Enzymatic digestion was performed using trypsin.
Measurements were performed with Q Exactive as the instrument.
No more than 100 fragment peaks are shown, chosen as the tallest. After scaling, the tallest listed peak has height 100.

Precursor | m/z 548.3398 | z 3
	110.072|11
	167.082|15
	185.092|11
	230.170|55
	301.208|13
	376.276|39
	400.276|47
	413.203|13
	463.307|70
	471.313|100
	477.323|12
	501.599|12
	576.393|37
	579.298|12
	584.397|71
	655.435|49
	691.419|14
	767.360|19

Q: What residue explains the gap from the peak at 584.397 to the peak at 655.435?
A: The match is alanine (A): gap 71.038, residue mass 71.037.

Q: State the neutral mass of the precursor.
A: Mass (neutral) 1641.998 Da, computed as (m/z − 1.00728) × 3.

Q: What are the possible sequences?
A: [TMT6plex]-AVAIAPSLDLSK[TMT6plex] (very high, 99%)

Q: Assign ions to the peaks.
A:
- int PS-H2O, 167.082
- int PS, 185.092
- tag ion, 230.170
- b1, 301.208
- y1, 376.276
- b2, 400.276
- int PSLD, 413.203
- y2, 463.307
- b3, 471.313
- y3, 576.393
- b4, 584.397
- b5, 655.435
- y4, 691.419